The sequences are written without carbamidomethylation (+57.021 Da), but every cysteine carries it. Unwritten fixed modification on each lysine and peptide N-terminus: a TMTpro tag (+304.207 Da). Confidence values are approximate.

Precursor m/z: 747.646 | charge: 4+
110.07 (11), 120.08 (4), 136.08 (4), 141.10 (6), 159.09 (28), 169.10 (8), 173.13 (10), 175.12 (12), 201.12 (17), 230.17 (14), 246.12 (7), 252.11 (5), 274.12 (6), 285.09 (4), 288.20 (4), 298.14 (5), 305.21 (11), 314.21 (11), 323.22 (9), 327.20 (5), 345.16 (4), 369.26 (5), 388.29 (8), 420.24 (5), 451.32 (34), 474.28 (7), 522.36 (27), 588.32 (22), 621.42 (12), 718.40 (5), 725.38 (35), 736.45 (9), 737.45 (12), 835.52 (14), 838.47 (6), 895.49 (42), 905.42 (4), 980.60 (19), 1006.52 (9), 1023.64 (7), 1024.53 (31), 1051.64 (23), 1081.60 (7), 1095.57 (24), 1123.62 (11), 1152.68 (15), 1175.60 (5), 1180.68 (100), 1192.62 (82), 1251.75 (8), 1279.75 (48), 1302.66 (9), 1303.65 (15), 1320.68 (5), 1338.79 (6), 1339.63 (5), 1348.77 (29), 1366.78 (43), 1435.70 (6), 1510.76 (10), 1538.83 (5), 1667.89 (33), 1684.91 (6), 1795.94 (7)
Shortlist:
  KENAEVSWDQPAEGLHNWIR	high, 99%
Modifications: only the fixed ones
Elemental formula: C121[13C]14H205N33[15N]4O39
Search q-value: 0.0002
Observed mass: 2986.555 Da
Order not fixed by the main ion series: E2-N3
Interpreted peaks: 175.12 y1, 288.20 y2, 474.28 y3, 588.32 y4, 725.38 y5, 838.47 y6, 895.49 y7, 1024.53 y8, 1095.57 y9, 1192.62 y10, 1320.68 y11, 1435.70 y12, 369.26 b1++, 980.60 b3, 1051.64 b4, 1180.68 b5, 1279.75 b6, 1366.78 b7, 1667.89 b9, 1795.94 b10, 1006.52 y8-H2O, 1175.60 y10-NH3, 1302.66 y11-H2O, 1303.65 y11-NH3, 1348.77 b7-H2O, 1023.64 a4, 1152.68 a5, 1251.75 a6, 1338.79 a7, 141.10 PA-CO internal, 169.10 PA internal, 246.12 SW-CO internal, 252.11 HN internal, 274.12 SW internal, 298.14 PAE internal, 110.07 imm. H, 159.09 imm. W, 305.21 whole tag

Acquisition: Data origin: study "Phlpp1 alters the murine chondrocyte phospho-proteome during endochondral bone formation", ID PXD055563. The sample analysed here came from Mus musculus. The digest was prepared with trypsin. Acquired on Orbitrap Fusion Lumos.